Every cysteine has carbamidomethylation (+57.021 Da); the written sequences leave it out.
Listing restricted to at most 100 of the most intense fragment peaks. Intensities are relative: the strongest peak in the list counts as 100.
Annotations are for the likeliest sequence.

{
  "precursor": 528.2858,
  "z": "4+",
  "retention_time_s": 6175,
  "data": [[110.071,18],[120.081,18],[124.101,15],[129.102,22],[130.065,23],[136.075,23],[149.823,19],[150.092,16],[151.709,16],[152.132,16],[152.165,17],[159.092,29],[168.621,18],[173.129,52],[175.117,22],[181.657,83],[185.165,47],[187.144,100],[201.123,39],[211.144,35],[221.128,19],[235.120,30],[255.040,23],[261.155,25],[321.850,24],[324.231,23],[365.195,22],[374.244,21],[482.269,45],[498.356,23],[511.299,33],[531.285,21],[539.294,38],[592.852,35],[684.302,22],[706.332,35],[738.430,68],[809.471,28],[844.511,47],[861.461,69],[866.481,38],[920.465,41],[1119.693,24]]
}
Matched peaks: 110.071 -> immonium H; 129.102 -> y1-H2O+; 159.092 -> immonium W; 187.144 -> a2+; 261.155 -> y2+; 321.850 -> y10+++; 365.195 -> internal HLN; 374.244 -> y3+; 482.269 -> y10++; 511.299 -> y4+; 539.294 -> y12++; 706.332 -> internal PHEVGW; 738.430 -> y7+; 809.471 -> y8+; 866.481 -> y9+; 920.465 -> b8+
Interpretation: TIPHEVGWIGGPGAGAVHLNK
Match probability: 0.90
Modified residues: none
Explained intensity: 42%
Source protein: Conserved protein (Rv0811c, I6X9V3)
Protein positions: 233-253
Organism: Mycobacterium tuberculosis
Neutral mass: 2109.114 Da
Order not shown by the fragments: T1-W8, G15-V17, N20-K21

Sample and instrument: Taxon: Mycobacterium tuberculosis H37Rv. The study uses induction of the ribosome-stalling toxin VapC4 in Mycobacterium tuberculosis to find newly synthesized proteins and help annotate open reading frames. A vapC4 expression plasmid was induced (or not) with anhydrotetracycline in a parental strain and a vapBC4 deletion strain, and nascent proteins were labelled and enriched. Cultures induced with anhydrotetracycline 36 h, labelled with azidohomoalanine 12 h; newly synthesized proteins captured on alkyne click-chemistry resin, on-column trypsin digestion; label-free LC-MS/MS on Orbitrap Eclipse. Proteolysis: trypsin. Spectrometer: Orbitrap Eclipse.